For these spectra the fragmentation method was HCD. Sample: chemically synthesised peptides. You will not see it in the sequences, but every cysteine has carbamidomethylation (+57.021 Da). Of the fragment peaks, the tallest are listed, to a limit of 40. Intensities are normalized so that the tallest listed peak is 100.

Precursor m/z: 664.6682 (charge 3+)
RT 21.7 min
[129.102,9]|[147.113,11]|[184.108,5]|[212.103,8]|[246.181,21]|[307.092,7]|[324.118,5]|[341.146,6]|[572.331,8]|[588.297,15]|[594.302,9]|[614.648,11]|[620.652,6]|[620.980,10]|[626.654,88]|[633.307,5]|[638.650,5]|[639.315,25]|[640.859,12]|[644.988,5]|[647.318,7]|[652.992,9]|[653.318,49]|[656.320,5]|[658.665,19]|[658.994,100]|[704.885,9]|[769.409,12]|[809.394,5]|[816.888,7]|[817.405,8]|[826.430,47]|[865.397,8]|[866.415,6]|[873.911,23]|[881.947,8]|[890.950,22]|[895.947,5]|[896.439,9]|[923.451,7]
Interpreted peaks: 147.113 is y1 +K; 246.181 is y2 +V; 572.331 is y11^2; 640.859 is y12^2 +H; 704.885 is y13^2 +Q; 769.409 is y14^2 +E; 826.430 is y15^2 +N; 890.950 is y16^2 +E; 594.302 is y16^3; 626.654 is y17^3 +P; 212.103 is b2 +NP; 341.146 is b3 +E; 809.394 is b15^2; 873.911 is b16^2 +E; 923.451 is b17^2 +V; 129.102 is y1-18; 881.947 is y16-18^2; 324.118 is b3-17; 865.397 is b16-17^2; 184.108 is a2; 658.665 is precursor-18^3; 658.994 is precursor-17^3
Peptide candidates:
1. NPENEQHRLGSGLQGEVK 99%
PTMs: none; Theoretical neutral mass: 1990.9821 Da; Precursor error: +0.4 ppm; Matched intensity: 70%; Bonds covered: 10 of 17; Measured neutral mass: 1990.983 Da; Residues the ladder does not order: R8-G15